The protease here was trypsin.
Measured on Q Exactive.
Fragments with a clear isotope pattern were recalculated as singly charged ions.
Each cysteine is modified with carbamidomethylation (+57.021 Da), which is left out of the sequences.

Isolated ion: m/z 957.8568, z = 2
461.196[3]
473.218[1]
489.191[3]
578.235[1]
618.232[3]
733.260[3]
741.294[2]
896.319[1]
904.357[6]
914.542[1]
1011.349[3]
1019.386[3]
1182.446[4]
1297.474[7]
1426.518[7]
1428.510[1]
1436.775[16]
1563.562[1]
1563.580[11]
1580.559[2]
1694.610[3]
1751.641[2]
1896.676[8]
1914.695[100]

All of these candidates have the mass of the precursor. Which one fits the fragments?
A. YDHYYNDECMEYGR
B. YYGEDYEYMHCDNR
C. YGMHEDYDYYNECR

C (YGMHEDYDYYNECR). b and y ions with a match: 1 for A, 1 for B and 16 for C.

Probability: 0.99
Fragment matches: 1914.70 parent, 1563.58 y11, 1426.52 y10, 1297.47 y9, 904.36 y6, 1182.45 y8, 618.23 b5, 1694.61 y12, 733.26 b6, 1011.35 b8, 1019.39 y7, 461.20 a4, 489.19 b4, 1751.64 y13, 741.29 y5, 1580.56 b12, 578.24 y4, 896.32 b7